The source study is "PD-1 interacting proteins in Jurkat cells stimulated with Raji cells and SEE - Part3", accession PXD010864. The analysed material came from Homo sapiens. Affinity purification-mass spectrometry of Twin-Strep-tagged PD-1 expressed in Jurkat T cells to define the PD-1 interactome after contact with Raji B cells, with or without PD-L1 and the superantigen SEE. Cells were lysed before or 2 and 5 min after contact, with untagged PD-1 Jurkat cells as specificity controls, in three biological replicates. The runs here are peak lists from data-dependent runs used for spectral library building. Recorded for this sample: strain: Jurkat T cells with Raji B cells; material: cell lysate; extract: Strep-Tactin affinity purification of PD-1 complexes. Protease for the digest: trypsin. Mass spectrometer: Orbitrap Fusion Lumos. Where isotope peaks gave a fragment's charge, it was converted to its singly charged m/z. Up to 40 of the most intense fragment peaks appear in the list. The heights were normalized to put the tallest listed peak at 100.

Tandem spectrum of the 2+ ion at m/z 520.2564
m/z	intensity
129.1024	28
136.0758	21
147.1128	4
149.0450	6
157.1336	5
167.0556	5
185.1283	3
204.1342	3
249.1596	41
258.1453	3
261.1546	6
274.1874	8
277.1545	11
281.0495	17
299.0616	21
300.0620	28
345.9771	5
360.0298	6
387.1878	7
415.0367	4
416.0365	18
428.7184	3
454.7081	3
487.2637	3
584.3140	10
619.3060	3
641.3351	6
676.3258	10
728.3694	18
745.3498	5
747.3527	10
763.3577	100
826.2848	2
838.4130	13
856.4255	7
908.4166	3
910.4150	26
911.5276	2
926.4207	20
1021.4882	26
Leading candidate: LYSGAQTDGK
Est. probability: 0.99
Mods: none
Formula: C44H70N12O17
Calculated mass: 1038.4982 Da
Error: +0.1 ppm
Bond coverage: 6 of 9
Order not shown by the fragments: A5-D8
Identified fragments: y1-H2O at 129.1024 | immonium Y at 136.0758 | y1 at 147.1128 | y2 at 204.1342 | a2 at 249.1596 | b2 at 277.1545 | y9-H2O(2+) at 454.7081 | y6 at 619.3060 | y7 at 676.3258 | y8-H2O at 745.3498 | y8 at 763.3577 | y9-H2O at 908.4166 | y9 at 926.4207